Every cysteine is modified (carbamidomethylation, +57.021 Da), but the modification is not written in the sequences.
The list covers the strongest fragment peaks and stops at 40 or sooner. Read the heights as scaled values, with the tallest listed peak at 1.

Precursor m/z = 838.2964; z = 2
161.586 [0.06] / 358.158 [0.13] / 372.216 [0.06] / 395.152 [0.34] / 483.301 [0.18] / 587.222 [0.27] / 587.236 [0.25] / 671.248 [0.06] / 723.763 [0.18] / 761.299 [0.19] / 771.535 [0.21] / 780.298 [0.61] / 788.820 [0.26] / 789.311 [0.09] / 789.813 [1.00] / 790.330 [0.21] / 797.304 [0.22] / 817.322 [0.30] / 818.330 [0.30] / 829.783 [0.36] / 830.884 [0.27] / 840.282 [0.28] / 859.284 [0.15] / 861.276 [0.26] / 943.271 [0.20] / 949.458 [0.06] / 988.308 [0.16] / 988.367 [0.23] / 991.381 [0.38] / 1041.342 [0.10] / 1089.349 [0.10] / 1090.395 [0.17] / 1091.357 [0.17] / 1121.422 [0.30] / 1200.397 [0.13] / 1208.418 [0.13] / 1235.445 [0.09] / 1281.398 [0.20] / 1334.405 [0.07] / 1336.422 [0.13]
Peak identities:
  859.284 y7
  988.308 y8
  1089.349 y9
  723.763 y12^2+
  587.236 b5
  817.322 b7
  1041.342 b9
  761.299 y7-H3PO4
  991.381 y9-H3PO4
  1200.397 y10-H2O
  1235.445 y11-H3PO4
  671.248 b6-NH3
  1281.398 b11-H2O
  789.311 precursor-H3PO4^2+
  829.783 precursor-NH3^2+
  818.330 b7 isotope
Suggested sequence: DNIDETEGS(ph)EEDDK - 0.80
Neutral mass: 1674.578 Da

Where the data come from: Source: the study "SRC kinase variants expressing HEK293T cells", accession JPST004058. The material is from Homo sapiens. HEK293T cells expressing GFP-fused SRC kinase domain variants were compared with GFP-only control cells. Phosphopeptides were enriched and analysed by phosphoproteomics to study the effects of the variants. Sample details: strain: HEK293T; material: cell lysate; extract: TiO2 phosphopeptide enrichment. Enzyme: trypsin.